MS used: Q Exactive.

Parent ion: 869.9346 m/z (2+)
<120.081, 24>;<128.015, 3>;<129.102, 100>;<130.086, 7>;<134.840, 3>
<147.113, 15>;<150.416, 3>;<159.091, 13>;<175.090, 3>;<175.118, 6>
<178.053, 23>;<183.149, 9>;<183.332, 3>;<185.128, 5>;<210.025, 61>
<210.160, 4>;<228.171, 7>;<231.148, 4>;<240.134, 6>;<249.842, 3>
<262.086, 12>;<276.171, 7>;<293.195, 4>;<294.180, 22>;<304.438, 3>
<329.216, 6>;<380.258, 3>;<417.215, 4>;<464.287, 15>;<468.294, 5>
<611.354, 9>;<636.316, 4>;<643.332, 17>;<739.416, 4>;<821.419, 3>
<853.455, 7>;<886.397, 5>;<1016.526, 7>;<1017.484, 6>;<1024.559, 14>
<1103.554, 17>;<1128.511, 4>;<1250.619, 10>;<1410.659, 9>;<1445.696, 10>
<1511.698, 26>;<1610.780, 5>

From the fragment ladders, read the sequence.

The neutral mass calculated from the precursor m/z 869.9346 and charge 2+ is 1737.855 Da.

y ladder, read from the C-terminal end, beginning with water plus a proton (19.018):
y1 147.113: +128.095 = K
y2 294.180: +147.067 = F
y4 464.287: +170.107 = a gap that may be A + V, or G + L/I (this step gives no order)
y5 611.354: +147.067 = F
y6 739.416: +128.062 = Q
y7 853.455: +114.039 = N
y8 1016.526: +163.071 = Y
y9 1103.554: +87.028 = S
y10 1250.619: +147.065 = F
y11 1410.659: +160.040 = C(+57.02)
y12 1511.698: +101.039 = T
y13 1610.780: +99.082 = V
Final y -> MH+: 128.08 = K

We read the b series from the N-terminus, starting from a proton (1.007):
b2 228.171: +227.164 = a gap that may be K + V (this step gives no order)
b3 329.216: +101.045 = T
b5 636.316: +307.100 = a gap that may be C(+57.02) + F (this step gives no order)
b? 1128.511: +492.195 = a gap, left open
b? 1445.696: +317.185 = a gap, left open
Between the last b ion and the whole peptide (MH+ - H2O): 275.16 = a gap that may be F + K (this step gives no order)

These steps get as far as KVTC[Carbamidomethyl]FSYNQF{170.107}FK, leaving the gaps open.

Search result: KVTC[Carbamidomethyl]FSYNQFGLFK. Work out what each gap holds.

170.107 = GL (calculated 170.106)
Calculated mass 1737.855 Da; observed 1737.855 Da.

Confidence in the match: 99%
Ions assigned: 129.102 y1-H2O, 1511.698 y12, 120.081 immonium F, 294.180 y2, 1103.554 y9, 464.287 y4, 147.113 y1, 262.086 TC[Carbamidomethyl] internal, 1250.619 y10, 1445.696 b12, 1410.659 y11, 611.354 y5, 228.171 b2, 130.086 y1-NH3, 853.455 y7, 1016.526 y8, 276.171 y2-H2O, 329.216 b3, 1610.780 y13, 636.316 b5, 1128.511 b9, 739.416 y6, 210.160 b2-H2O